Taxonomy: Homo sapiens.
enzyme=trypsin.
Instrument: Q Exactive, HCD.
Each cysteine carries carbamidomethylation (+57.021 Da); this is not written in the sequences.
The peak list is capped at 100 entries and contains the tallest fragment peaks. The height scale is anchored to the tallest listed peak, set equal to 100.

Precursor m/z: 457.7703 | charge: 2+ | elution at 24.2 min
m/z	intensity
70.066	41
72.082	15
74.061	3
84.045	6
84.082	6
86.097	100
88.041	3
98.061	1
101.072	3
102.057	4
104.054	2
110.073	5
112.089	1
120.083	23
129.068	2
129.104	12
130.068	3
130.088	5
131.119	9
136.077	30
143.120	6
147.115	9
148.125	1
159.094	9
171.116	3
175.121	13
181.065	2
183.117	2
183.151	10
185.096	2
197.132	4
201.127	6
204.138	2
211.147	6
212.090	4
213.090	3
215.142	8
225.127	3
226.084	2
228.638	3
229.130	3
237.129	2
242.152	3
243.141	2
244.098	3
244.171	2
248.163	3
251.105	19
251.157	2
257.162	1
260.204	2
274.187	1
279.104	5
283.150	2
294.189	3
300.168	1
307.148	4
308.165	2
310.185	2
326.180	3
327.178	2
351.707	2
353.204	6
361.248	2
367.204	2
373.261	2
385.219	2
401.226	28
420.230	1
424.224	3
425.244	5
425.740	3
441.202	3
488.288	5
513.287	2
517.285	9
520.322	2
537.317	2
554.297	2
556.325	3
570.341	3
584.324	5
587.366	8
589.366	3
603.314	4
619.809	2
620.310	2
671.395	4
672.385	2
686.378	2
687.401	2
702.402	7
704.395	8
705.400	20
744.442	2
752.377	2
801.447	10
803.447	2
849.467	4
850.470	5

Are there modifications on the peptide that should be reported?
None to report.

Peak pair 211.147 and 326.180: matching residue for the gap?
The gap is 115.033, which matches aspartate (D), residue mass 115.027.

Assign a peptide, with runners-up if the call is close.
LPDEVLTK
Estimated probability: 0.85
Could also be: IPDTVLEK (confidence 0.15)
More than one peptide fits the precursor and some of the fragments.

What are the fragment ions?
70.066 is Imm-P | 72.082 is Imm-V | 74.061 is Imm-T | 84.045 is Imm-E-H2O | 84.082 is Imm-K-NH3 | 86.097 is Imm-L/I | 88.041 is Imm-D | 102.057 is Imm-E | 129.104 is y1-H2O+ | 130.088 is y1-NH3+ | 147.115 is y1+ | 183.151 is a2+ | 211.147 is b2+ | 248.163 is y2+ | 308.165 is b3-H2O+ | 326.180 is b3+ | 361.248 is y3+ | 401.226 is y7++ | 441.202 is internal PDEV | 554.297 is b5+ | 589.366 is y5+ | 686.378 is y6-H2O+ | 704.395 is y6+ | 801.447 is y7+

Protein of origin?
Apoptosis inhibitor 5 (API5, Q9BZZ5), residues 162 to 169.

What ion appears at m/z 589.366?
mz=589.366; ion=y5+; description=the last 5 residues (EVLTK), charge 1+

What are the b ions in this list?
b2, b3 and b5.

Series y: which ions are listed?
y1, y2, y3, y5, y6 and y7.